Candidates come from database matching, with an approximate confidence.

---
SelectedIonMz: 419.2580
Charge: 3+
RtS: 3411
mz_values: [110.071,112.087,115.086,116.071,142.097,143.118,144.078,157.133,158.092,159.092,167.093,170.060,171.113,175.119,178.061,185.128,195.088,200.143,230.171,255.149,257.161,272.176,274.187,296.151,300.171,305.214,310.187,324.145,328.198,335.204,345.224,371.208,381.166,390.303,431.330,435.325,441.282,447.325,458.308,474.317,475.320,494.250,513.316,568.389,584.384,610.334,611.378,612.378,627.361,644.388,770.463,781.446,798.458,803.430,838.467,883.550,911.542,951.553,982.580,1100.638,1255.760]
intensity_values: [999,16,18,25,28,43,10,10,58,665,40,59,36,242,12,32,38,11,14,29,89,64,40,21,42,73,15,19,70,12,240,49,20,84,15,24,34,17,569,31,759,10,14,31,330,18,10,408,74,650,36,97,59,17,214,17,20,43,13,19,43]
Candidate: [TMTpro]-LGHWLAVR 99%
Share of listed intensity explained: 93% | Bond coverage: 7 of 7 | Precursor neutral mass: 1254.752 Da
Annotation: {"y1 +R": 175.119, "y2 +V": 274.187, "y3 +A": 345.224, "y4 +L": 458.308, "y5 +W": 644.388, "y6 +H": 781.446, "y7 +G": 838.467, "b2 +[TMTpro]-LG": 475.320, "b3 +H": 612.378, "b4 +W": 798.458, "b5 +L": 911.542, "b6 +A": 982.580, "y1-NH3": 158.092, "y2-NH3": 257.161, "y3-NH3": 328.198, "y4-NH3": 441.282, "y5-NH3": 627.361, "a1": 390.303, "a2": 447.325, "a3": 584.384, "a4": 770.463, "a5": 883.550, "precursor": 1255.760, "internal-AV-CO": 143.118, "internal-LA-CO": 157.133, "internal-GH-CO": 167.093, "internal-AV": 171.113, "internal-LA": 185.128, "internal-GH": 195.088, "internal-WL-CO": 272.176, "internal-HW-CO": 296.151, "internal-WL": 300.171, "internal-HW": 324.145, "internal-WLA": 371.208, "internal-GHW": 381.166, "internal-GHWL": 494.250, "immonium H": 110.071, "immonium R-NH3": 112.087, "immonium W": 159.092, "intact tag": 305.214}

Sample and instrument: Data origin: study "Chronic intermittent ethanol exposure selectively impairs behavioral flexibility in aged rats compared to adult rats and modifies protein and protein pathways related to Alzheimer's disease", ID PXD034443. Material from Rattus norvegicus was analysed. Conditions of this sample: material: hippocampus; time: young adult (8 weeks old at start); tmt mix: ethanol gavage and water gavage rats; fraction: 22. Proteolysis was carried out with trypsin. Tandem mass spectra were obtained on Q Exactive HF.